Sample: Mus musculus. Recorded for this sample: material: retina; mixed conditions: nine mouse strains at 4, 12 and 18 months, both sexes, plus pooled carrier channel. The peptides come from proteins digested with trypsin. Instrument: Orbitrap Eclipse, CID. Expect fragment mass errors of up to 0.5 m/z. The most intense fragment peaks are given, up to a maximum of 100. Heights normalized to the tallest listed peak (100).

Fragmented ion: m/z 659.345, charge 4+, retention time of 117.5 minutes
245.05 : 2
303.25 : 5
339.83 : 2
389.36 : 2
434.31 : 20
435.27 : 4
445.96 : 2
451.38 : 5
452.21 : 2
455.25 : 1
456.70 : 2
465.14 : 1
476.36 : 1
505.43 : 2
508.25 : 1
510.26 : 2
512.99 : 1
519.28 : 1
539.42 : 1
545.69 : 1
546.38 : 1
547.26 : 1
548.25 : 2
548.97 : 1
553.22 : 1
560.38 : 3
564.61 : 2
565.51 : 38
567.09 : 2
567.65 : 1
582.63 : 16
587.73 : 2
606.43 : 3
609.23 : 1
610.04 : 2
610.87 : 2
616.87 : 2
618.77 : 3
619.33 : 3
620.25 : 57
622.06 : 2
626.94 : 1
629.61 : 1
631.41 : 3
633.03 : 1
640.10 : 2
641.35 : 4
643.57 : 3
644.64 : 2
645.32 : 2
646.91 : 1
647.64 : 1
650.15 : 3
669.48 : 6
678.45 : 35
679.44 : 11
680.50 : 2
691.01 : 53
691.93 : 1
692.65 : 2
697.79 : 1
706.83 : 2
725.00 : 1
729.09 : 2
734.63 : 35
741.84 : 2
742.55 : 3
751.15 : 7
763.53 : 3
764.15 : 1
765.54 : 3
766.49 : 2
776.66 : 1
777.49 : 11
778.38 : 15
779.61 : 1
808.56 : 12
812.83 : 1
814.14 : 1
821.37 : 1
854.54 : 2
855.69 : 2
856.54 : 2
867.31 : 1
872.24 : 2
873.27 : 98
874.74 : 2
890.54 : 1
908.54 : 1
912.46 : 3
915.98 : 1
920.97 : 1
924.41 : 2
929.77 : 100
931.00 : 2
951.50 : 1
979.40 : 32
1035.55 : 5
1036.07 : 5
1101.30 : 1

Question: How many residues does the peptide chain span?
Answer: It contains 19 residues.

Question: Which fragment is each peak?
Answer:
303.25,y2
339.83,y5++
434.31,y3
435.27,y3 M+1
445.96,y7++
565.51,y4
669.48,b9++
678.45,y5
679.44,y5 M+1
751.15,b10++
765.54,b4
766.49,b4 M+1
777.49,y6
808.56,b11++
873.27,b12++
929.77,b13++
979.40,b14++
1035.55,b15++

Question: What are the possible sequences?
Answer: [TMTpro]-IPIHNEDITYDELVLMMQR
Estimated confidence: secure

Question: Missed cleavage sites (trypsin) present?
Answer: It has none.